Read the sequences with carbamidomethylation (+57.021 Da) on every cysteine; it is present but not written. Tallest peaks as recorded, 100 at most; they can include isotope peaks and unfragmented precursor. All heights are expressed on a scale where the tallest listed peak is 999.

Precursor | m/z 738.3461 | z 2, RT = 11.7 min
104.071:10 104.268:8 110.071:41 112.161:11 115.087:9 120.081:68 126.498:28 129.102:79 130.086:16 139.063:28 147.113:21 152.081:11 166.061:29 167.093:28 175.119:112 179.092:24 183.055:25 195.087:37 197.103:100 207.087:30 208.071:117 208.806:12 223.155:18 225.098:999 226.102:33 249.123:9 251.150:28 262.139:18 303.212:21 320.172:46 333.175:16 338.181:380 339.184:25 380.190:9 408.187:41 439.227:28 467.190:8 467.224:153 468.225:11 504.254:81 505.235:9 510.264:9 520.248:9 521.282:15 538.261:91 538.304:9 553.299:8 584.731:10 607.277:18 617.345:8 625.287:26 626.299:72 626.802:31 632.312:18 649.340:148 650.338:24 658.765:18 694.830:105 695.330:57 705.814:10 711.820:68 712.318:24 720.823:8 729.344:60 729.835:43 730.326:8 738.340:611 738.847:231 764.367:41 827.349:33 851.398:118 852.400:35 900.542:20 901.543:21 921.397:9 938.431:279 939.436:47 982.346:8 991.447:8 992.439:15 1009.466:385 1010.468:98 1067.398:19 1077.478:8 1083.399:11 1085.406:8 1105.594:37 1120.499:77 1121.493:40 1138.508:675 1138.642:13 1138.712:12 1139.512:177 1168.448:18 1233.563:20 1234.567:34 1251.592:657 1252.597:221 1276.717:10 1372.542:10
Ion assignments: imm H at 110.071; y1 at 175.119; a2 at 197.103; b2-H2O at 207.087; internal HL-CO at 223.155; b2 at 225.098; b2+i at 226.102; internal HL at 251.150; y2 at 303.212; b3-H2O at 320.172; b3 at 338.181; b3+i at 339.184; internal HLE at 380.190; a4 at 439.227; b4 at 467.224; b4+i at 468.225; y3-NH3 at 504.254; y8²⁺ at 505.235; a5 at 510.264; b5-H2O at 520.248; y3 at 521.282; b5 at 538.261; b6-H2O at 607.277; b6 at 625.287; y10²⁺ at 626.299; y10²⁺+i at 626.802; y4-NH3 at 632.312; y4 at 649.340; y4+i at 650.338; y11²⁺ at 694.830; y11²⁺+i at 695.330; prec-H2O²⁺ at 729.344; prec-NH3²⁺ at 729.835; prec²⁺ at 738.340; prec²⁺+i at 738.847; y5 at 764.367; b8 at 827.349; y6 at 851.398; y6+i at 852.400; y7-NH3 at 921.397; y7 at 938.431; y7+i at 939.436; y8-NH3 at 992.439; y8 at 1009.466; y8+i at 1010.468; y9-H2O at 1120.499; y9-H2O+i at 1121.493; y9 at 1138.508; y9+i at 1139.512; y10-NH3 at 1234.567; y10 at 1251.592; y10+i at 1252.597
Peptide call: SHLEASSDQW[Dioxidation]KR (0.90)
Molecular formula: C61H94N20O23 | Monoisotopic mass: 1474.6801 Da | Matched intensity: 86% | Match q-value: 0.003 | Order not fixed by the main ion series: none

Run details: The sample analysed here came from Homo sapiens. Tissue homogenized, TCA precipitated, reduced/alkylated, Lys-C/trypsin in-solution digest, C18 SepPak desalting, high-pH reversed-phase prefractionation into 12 fractions; nano-LC C18 1 h gradient, Q Exactive HF, positive ESI, data-dependent Top12 HCD. The sample: material: right atrium biopsy; clinical group: mitral valve regurgitation; fraction: 11. The protease used was trypsin. Fragmentation mode: HCD.